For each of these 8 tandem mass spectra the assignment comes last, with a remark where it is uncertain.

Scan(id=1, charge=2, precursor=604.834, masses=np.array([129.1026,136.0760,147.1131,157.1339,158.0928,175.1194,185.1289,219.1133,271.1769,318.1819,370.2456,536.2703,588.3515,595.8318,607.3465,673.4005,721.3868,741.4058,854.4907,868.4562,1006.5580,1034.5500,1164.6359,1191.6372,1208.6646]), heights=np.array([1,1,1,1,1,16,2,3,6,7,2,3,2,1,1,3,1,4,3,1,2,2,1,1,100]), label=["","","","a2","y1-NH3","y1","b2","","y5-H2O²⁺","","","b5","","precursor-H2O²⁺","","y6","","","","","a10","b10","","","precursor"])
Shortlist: {"IALTDNSLIAR and a sodium ion in place of a proton (+21.982 Da), position not fixed by the fragments": "40%"}

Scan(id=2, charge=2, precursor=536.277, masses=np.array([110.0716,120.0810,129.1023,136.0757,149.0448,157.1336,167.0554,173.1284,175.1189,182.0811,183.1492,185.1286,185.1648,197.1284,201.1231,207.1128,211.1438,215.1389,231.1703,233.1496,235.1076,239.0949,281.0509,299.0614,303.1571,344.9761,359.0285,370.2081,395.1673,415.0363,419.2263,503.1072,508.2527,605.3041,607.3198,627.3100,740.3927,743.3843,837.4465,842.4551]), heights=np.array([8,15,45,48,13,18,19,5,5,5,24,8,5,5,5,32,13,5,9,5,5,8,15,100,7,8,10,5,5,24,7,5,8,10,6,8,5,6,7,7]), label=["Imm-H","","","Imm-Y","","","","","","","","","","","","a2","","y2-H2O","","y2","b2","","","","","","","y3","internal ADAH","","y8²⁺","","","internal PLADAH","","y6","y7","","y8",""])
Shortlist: {"AYPLADAHLT": "85%"}
Calculated mass: 1070.5397 Da | Cleavages seen: 5 of 9 | Termini: one end was not made by the enzyme

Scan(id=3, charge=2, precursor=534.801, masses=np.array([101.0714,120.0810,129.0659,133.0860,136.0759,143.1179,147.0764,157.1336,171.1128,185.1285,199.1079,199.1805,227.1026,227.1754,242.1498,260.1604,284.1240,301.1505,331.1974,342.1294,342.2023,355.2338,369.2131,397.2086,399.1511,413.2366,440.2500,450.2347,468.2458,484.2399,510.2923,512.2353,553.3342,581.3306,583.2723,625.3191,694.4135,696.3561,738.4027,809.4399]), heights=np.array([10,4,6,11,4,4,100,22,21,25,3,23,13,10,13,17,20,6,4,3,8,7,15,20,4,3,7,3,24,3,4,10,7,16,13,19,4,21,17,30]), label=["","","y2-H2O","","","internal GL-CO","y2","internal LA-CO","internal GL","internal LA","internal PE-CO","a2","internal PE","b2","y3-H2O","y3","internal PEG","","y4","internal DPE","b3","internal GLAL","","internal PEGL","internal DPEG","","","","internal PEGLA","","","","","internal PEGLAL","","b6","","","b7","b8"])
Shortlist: {"ILDPEGLALGA": "99%"}
Calculated mass: 1067.5863 Da | Cleavages seen: 6 of 10 | Termini: one end was not made by the enzyme

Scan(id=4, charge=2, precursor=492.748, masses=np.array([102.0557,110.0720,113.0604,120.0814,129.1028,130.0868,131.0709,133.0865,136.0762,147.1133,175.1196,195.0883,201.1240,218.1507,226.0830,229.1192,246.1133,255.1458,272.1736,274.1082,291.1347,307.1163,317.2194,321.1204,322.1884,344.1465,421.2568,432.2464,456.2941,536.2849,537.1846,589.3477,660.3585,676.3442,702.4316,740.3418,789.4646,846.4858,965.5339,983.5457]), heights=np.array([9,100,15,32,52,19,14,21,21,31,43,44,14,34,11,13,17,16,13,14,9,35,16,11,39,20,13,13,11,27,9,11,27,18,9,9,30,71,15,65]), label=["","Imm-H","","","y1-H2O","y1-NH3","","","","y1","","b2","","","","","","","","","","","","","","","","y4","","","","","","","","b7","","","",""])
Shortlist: {"HGNDKSTPK with an M+1 precursor": "55%"}

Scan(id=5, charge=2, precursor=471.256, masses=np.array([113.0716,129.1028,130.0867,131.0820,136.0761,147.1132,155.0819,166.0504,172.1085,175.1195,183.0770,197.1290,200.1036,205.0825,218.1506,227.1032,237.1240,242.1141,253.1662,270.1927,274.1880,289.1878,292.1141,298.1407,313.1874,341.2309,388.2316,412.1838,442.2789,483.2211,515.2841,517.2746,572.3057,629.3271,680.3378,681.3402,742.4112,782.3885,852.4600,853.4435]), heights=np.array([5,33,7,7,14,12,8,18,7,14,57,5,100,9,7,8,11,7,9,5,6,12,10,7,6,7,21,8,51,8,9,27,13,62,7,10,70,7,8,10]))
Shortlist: no reliable match

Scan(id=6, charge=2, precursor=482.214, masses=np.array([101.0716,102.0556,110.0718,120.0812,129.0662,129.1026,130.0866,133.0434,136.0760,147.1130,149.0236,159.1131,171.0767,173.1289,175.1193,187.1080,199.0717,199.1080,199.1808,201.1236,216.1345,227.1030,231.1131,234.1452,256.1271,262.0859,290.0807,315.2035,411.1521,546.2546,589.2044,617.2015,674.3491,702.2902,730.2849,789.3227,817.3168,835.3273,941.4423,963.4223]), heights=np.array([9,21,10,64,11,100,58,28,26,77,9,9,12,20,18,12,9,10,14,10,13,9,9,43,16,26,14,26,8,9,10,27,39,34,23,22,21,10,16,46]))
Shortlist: unidentified

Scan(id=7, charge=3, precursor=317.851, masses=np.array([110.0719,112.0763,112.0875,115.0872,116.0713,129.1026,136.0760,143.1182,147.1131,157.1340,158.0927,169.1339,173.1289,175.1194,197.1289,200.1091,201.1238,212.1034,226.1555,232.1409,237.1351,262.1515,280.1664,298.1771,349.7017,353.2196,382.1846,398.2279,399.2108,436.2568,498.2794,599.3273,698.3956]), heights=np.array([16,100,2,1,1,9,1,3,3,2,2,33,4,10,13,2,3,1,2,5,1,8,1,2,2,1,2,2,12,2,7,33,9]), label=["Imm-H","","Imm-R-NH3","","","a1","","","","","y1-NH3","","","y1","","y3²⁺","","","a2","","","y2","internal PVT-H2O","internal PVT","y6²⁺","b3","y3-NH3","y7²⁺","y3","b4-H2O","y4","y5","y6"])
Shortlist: {"(fo)-KPVTVHSR": "85%"}
Calculated mass: 950.5298 Da | Cleavages seen: 7 of 7

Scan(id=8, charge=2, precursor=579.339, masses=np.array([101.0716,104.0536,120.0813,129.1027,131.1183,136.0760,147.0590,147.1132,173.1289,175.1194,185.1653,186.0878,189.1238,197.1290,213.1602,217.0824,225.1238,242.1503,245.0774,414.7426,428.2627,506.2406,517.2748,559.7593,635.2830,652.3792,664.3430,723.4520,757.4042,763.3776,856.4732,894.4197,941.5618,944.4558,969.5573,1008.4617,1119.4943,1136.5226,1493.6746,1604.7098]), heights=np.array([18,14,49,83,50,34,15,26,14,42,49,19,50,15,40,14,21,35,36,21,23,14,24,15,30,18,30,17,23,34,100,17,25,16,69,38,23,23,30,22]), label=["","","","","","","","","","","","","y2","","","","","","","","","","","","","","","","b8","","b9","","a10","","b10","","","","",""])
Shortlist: {"IKGVGGAC(pam)VLVA": "35%"}

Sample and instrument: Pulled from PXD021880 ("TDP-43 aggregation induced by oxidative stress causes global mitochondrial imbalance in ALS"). Organism: Mus musculus. Proteins were digested with trypsin. The mass spectrometer used for acquisition was Q Exactive HF. The peak lists were processed by MaxQuant, which moves fragments of known charge to their 1+ m/z.